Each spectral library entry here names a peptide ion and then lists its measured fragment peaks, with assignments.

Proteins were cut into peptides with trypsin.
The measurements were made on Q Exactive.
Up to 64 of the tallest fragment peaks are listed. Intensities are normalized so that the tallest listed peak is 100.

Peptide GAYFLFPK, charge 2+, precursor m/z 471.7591
101.068 = 7
101.108 = 2 "immonium K"
119.049 = 4
120.081 = 22 "immonium F"
129.066 = 6 "b2"
129.103 = 13 "y1-H2O"
130.086 = 6 "y1-NH3"
136.076 = 100 "immonium Y"
147.113 = 14 "y1"
207.113 = 1
217.134 = 1 "int. FP-CO"
226.155 = 8 "y2-H2O"
228.133 = 3
233.165 = 8 "int. FL-CO"
244.165 = 57 "y2"
245.130 = 2 "int. FP"
261.160 = 6 "int. FL"
283.144 = 15 "int. YF-CO"
292.129 = 3 "b3"
311.139 = 15 "int. YF"
360.913 = 1
378.923 = 2
391.234 = 12 "y3"
424.223 = 4 "int. YFL"
443.781 = 2
504.316 = 5 "y4"
519.272 = 2
651.386 = 8 "y5"
785.334 = 1
848.198 = 1
Est. probability: 99%

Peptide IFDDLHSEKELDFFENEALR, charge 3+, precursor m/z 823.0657
104.053 = 20
110.072 = 52 "immonium H"
115.617 = 4
120.081 = 100 "immonium F"
129.102 = 25
136.076 = 8
142.119 = 4
147.113 = 9
160.079 = 22
161.804 = 4
175.119 = 30 "y1"
192.403 = 4
205.100 = 10
215.085 = 11
215.139 = 9
233.165 = 40 "a2"
261.160 = 12 "b2"
275.066 = 5
307.143 = 12
341.145 = 4
359.239 = 9 "y3"
366.181 = 5
378.132 = 8
378.177 = 6
425.697 = 5
443.787 = 8
443.843 = 6
446.213 = 6
475.234 = 25
588.320 = 9
602.325 = 22 "y5"
628.276 = 7
731.365 = 35 "y6"
878.435 = 34 "y7"
957.427 = 8 "b8"
1025.501 = 31 "y8"
1140.520 = 14 "y9"
1141.543 = 10
1177.568 = 7
1322.145 = 8
1366.023 = 7
2011.624 = 7
2024.095 = 7
2069.534 = 8
2172.563 = 9
2493.939 = 9
Est. probability: 99%

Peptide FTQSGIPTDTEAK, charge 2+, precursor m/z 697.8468
101.071 = 17 "immonium Q"
101.108 = 5 "immonium K"
103.055 = 2
110.072 = 5
119.082 = 2
120.081 = 47 "immonium F"
129.103 = 86 "y1-H2O"
130.087 = 11 "y1-NH3"
136.076 = 14
147.114 = 19 "y1"
171.076 = 2
175.120 = 4
176.107 = 18
182.029 = 2
183.150 = 12
186.091 = 3
186.124 = 4
188.101 = 3
198.088 = 3
199.072 = 3
199.109 = 8
200.175 = 3
204.134 = 19
210.160 = 4
216.098 = 6
218.151 = 12 "y2"
221.129 = 17 "a2"
230.114 = 6
231.756 = 2
249.124 = 5 "b2"
255.111 = 5 "int. QSG-H2O"
258.145 = 6 "int. SGI"
273.120 = 4 "int. QSG"
291.167 = 24
296.127 = 3 "int. PTD-H2O"
314.136 = 17 "int. PTD"
320.636 = 3
329.184 = 4 "y3-H2O"
340.199 = 3
341.181 = 5
349.149 = 3
362.204 = 10
369.171 = 3
397.170 = 3
433.241 = 14
448.238 = 12 "y4"
461.220 = 13
544.226 = 12 "int. PTDTE"
563.270 = 5 "y5"
564.779 = 5 "y11-H2O^2+"
619.343 = 7
743.351 = 5 "y7-H2O"
761.368 = 100 "y7"
765.359 = 4
819.454 = 5
1018.508 = 6 "y10"
1167.592 = 5
Est. probability: 99%

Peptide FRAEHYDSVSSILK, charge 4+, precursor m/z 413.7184
101.108 = 1 "immonium K"
102.056 = 3 "immonium E"
107.050 = 1
110.072 = 33 "immonium H"
119.050 = 2
120.081 = 26 "immonium F"
129.066 = 4
129.103 = 35 "y1-H2O"
130.087 = 19 "y1-NH3"
136.076 = 78 "immonium Y"
141.103 = 2
147.077 = 3 "int. SS-CO"
147.113 = 32 "y1"
156.077 = 2
157.061 = 2 "int. SS-H2O"
159.092 = 1
159.113 = 2
167.046 = 1
173.129 = 14 "int. SI-CO"
175.071 = 3 "int. SS"
175.119 = 3
183.113 = 3 "int. SI-H2O"
199.181 = 4
201.124 = 7 "int. SI"
203.067 = 3 "int. DS"
224.140 = 2
242.151 = 1
242.187 = 5 "y2-H2O"
251.103 = 1 "int. YD-CO"
260.198 = 29 "y2"
270.146 = 11 "int. SSI-H2O"
276.170 = 1
279.099 = 4 "int. YD"
288.156 = 6 "int. SSI"
304.178 = 4 "b2"
312.157 = 2 "b5-H2O^2+"
348.119 = 2 "int. YDS-H2O"
366.130 = 2 "int. YDS"
373.282 = 6 "y3"
375.215 = 2 "b3"
411.207 = 2
460.308 = 12
476.264 = 9 "a4"
487.324 = 5
503.724 = 17 "b8^2+"
504.263 = 25 "b4"
547.347 = 14 "y5"
573.295 = 7
595.311 = 3
596.302 = 2
613.325 = 67 "a5"
623.308 = 1 "b5-H2O"
624.299 = 1
641.318 = 95 "b5"
776.382 = 16
804.374 = 13
901.390 = 2 "b7-H2O"
919.406 = 100 "b7"
959.448 = 11
961.423 = 4
978.446 = 8
988.422 = 39 "b8-H2O"
1005.451 = 4
1059.502 = 2
Est. probability: 99%